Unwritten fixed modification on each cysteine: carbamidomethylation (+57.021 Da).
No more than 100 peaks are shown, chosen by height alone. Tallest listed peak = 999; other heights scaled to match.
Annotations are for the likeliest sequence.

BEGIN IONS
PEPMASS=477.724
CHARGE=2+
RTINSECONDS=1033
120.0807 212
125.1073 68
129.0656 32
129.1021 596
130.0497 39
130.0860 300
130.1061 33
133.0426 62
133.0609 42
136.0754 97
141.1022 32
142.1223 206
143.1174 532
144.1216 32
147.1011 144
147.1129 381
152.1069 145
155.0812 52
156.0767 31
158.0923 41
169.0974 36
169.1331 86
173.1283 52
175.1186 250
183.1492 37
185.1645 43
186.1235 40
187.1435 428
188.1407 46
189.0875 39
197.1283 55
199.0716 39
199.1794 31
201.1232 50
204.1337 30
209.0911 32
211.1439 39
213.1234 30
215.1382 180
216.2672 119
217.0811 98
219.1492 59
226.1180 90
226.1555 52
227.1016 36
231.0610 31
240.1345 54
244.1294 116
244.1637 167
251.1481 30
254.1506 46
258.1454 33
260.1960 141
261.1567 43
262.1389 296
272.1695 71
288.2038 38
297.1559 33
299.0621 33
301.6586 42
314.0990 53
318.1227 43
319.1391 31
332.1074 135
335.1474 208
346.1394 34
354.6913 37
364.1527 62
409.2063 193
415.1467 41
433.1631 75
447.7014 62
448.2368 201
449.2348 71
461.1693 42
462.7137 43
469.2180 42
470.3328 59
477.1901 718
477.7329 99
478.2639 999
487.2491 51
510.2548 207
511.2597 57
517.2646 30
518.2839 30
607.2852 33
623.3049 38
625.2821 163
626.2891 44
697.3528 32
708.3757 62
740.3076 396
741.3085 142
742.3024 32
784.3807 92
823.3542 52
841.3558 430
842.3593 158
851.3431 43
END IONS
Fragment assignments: immonium F 120.0807, y1-H2O+ 129.1021, y1-NH3+ 130.0860, y1-H2O+ isotope 130.1061, y1+ 147.1129, a2+ 187.1435, b2-H2O+ 197.1283, b2+ 215.1382, y2-H2O+ 244.1294, y2+ 262.1389, int TDD-H2O 314.0990, int TDD 332.1074, y3+ 409.2063, y4+ 510.2548, y4+ isotope 511.2597, y5+ 625.2821, y5+ isotope 626.2891, y6+ 740.3076, y6+ isotope 741.3085, y7+ 841.3558, y7+ isotope 842.3593
Proposed peptide: LTDDTFDK (prob. 0.99)
Theoretical neutral mass: 953.4342 Da | Share of listed intensity explained: 39% | Source protein: Protein disulfide-isomerase A6 (Pdia6, Q922R8) | Position in protein: 165-172 | Neutral mass: 953.433 Da | Peptide ends: one end was not made by the enzyme | Residues the ladder does not order: none

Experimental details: Sample origin: Mus musculus. Recorded for this sample: material: prostate tissue small extracellular vesicles; extract: ultracentrifugation with iodixanol density cushion. Protease: trypsin. How were the spectra acquired? On Q Exactive HF, using HCD.